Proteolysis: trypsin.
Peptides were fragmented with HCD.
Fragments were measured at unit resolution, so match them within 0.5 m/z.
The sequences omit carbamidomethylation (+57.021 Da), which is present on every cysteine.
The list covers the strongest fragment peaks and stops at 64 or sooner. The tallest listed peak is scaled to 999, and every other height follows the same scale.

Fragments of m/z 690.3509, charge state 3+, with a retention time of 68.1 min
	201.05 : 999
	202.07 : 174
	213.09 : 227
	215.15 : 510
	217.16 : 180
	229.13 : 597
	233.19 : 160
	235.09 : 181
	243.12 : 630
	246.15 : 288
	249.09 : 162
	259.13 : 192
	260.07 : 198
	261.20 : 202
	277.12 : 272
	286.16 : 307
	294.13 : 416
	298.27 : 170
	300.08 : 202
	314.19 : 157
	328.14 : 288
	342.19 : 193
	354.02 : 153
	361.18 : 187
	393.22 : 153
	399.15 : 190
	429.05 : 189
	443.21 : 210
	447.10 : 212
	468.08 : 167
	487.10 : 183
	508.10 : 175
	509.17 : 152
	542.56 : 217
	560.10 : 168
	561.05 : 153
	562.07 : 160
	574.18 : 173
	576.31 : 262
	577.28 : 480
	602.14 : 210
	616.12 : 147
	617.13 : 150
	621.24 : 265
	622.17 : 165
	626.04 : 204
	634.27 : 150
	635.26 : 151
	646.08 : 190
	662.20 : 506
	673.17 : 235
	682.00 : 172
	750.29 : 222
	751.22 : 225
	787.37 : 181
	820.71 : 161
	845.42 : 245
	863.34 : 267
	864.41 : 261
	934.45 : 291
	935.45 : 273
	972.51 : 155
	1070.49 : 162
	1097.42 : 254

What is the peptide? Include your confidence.
GIDLSDEELYALELFDVK 0.99

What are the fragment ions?
y(2) at 246.15, b(3) at 286.16, y(3) at 361.18, b(4) at 399.15, b(9)²⁺ at 487.10, y(4) at 508.10, y(5) at 621.24, y(6) at 750.29, y(7)-H2O at 845.42, y(7) at 863.34, y(8) at 934.45, y(9) at 1097.42

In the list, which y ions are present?
y2, y3, y4, y5, y6, y7, y8 and y9.

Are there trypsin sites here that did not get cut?
No, none.

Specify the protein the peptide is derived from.
Plipastatin synthase subunit B (ppsB, P39846), residues 2159 to 2176.

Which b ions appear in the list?
b3, b4 and b9.